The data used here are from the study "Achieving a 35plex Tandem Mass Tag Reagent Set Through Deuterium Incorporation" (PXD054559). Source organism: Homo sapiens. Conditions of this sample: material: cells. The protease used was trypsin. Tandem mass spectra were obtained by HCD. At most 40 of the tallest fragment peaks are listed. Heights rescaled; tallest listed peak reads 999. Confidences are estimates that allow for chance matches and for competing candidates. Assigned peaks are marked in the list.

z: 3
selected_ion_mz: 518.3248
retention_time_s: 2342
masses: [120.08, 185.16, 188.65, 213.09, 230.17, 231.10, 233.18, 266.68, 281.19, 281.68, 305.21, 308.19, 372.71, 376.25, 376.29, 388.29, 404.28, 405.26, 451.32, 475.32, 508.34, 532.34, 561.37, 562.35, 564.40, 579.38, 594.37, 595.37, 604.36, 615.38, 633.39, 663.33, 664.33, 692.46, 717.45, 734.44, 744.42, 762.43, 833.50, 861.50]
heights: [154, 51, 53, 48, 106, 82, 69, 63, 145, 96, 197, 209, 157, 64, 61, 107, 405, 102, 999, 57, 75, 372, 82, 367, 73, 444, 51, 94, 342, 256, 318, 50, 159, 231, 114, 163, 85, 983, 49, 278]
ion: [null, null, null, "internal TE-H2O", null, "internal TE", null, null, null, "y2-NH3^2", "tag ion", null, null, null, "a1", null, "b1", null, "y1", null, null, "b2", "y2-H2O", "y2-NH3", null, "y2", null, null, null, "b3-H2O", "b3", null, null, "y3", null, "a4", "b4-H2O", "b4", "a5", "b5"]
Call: [TMTpro]-VQTEVLQK[TMTpro], near certain
Share of listed intensity explained: 71% | Protein match: Probable rRNA-processing protein EBP2 (EBNA1BP2, Q99848) | Protein's organism: Homo sapiens | Neutral mass: 1551.953 Da